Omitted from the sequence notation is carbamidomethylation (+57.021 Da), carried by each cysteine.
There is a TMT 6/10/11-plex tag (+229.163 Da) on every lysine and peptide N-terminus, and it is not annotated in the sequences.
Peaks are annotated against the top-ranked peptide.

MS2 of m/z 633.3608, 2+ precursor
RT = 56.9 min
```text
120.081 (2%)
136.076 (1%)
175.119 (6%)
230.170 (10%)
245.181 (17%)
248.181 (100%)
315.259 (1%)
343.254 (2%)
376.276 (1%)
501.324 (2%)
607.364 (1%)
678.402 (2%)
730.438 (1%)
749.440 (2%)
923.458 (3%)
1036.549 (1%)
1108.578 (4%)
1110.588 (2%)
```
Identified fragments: 175.119 (y1 +R); 923.458 (y8); 343.254 (b1 +I); 607.364 (b3 +YT); 678.402 (b4 +A); 749.440 (b5 +A); 315.259 (a1); 136.076 (imm. Y); 230.170 (intact tag)
Candidate sequences:
- IYTAALNDR: 0.80
Neutral mass: 1264.707 Da

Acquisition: Biological source: Homo sapiens. Conditions of this sample: strain: HEK293; material: cell lysate; treatment: anti-myc co-immunoprecipitation (PMP22 bait); extract: anti-myc immunoprecipitate; method: TMT 6-plex, MudPIT LC-MS/MS. Protease used: trypsin. Which fragmentation method? HCD.